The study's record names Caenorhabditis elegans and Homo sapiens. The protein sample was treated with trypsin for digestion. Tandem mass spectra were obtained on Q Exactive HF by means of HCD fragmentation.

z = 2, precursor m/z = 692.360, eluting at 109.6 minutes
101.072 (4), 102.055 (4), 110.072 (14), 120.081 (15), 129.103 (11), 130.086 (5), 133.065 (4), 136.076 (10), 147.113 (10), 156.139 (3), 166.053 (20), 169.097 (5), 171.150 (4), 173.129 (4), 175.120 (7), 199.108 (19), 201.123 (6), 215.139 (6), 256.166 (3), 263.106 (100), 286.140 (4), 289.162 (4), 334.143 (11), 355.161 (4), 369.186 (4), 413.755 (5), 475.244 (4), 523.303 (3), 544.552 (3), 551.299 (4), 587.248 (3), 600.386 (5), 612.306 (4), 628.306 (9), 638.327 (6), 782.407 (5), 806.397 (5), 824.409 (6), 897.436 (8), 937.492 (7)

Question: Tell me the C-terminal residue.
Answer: Methionine (M)

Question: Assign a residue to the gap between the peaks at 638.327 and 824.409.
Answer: Gap 186.082: tryptophan (W), residue mass 186.079.

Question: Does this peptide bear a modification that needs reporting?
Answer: Yes. To report: oxidation on M12.

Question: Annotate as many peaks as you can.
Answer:
101.07	Imm-Q
102.06	y1-CH4SO
110.07	Imm-H
166.05	y1
169.10	internal AP
171.15	a2
199.11	y2-CH4SO
263.11	y2
334.14	y3
523.30	a5
551.30	b5
638.33	b6
806.40	b7-H2O
824.41	b7
937.49	b8

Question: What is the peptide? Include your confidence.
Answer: VVSQHSWLLAPM[Oxidation] [0.95]

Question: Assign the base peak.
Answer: mz=263.106; ion=y2; description=the last 2 residues (PM), charge 1+

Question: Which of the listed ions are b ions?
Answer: b5, b6, b7 and b8.

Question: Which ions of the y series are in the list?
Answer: y1, y2 and y3.